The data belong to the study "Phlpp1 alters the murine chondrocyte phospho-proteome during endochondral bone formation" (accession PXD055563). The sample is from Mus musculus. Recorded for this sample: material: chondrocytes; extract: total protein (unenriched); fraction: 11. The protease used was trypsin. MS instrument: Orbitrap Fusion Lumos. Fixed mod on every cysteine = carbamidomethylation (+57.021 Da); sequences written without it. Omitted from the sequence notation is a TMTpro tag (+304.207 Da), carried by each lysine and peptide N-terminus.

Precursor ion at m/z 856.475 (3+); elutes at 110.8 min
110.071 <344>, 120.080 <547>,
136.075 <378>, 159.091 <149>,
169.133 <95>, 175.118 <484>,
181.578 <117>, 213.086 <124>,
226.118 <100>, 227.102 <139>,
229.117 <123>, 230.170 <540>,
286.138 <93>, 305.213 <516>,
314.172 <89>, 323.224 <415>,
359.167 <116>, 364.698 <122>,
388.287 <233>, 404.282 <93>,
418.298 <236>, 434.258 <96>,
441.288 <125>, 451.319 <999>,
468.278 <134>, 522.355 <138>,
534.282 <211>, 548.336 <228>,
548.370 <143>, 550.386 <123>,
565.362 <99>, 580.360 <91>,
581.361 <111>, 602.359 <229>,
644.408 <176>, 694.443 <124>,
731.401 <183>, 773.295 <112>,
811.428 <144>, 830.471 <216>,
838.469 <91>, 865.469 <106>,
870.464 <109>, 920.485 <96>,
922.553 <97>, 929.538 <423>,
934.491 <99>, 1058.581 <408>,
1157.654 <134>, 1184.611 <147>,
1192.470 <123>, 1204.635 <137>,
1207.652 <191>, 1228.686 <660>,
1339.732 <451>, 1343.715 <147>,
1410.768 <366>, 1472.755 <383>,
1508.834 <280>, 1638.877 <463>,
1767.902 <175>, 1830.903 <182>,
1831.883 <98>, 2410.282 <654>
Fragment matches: 175.12 is y1+ +R; 602.36 is y5+; 731.40 is y6+ +E; 830.47 is y7+ +V; 929.54 is y8+ +V; 1058.58 is y9+ +E; 1157.65 is y10+ +V; 1228.69 is y11+ +A; 1343.72 is y12+ +D; 1472.76 is y13+ +E; 1830.90 is y17+; 441.29 is b3++ +KGS; 548.34 is b5++ +VD; 1339.73 is b7+ +ED; 1410.77 is b8+ +A; 1638.88 is b10+ +VE; 359.17 is y3-NH3+; 811.43 is b10-NH3++; 286.14 is int DAV; 305.21 is tag ion
Proposed peptide: KGSVDEDAVEVVELLNSR
Confidence: 99%
Elemental formula: C98[13C]14H189N25[15N]4O38
Calculated mass: 2566.4099 Da
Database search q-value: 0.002
Protein's organism: Mus musculus